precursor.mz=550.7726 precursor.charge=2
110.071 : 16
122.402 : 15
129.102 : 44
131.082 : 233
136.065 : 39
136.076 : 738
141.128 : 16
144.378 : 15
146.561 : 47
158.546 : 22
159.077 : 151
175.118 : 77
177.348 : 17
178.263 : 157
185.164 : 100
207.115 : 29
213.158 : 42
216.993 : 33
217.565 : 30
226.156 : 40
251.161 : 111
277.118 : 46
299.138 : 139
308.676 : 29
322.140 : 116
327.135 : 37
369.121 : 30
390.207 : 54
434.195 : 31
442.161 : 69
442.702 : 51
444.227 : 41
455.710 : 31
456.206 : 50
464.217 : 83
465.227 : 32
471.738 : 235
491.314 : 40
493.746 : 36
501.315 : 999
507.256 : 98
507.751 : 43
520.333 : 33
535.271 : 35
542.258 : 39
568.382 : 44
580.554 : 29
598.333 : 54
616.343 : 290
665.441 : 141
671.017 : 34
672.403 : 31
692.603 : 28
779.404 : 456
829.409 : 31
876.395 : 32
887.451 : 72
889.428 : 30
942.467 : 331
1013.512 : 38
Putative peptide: SAYYDPKTR
Assignment confidence: 99%
Chemical formula: C49H73N13O16; Theoretical neutral mass: 1099.5298 Da; Precursor error: +0.7 ppm; Bond coverage: 6 of 8; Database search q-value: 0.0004; Organism: Homo sapiens; Observed mass: 1099.531 Da
Fragment ions: y1 175.12; y4 501.32; y4²⁺ 251.16; y5 616.34; y5²⁺ 308.68; y6 779.40; y6²⁺ 390.21; y7 942.47; y7²⁺ 471.74; y8 1013.51; y8²⁺ 507.26; b2 159.08; b3 322.14; y5-H2O 598.33; a2 131.08; precursor-NH3²⁺ 542.26; internal PK 226.16; internal YY-CO 299.14; internal YY 327.14; internal YYD 442.16; Imm-Y 136.08

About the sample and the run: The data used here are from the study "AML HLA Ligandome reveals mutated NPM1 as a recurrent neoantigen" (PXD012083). The sample analysed here came from Homo sapiens. Sample details: clinical group: acute myeloid leukemia; extract: HLA-bound peptides (immunoprecipitation). No protease was used to prepare these peptides. Frag. method: HCD.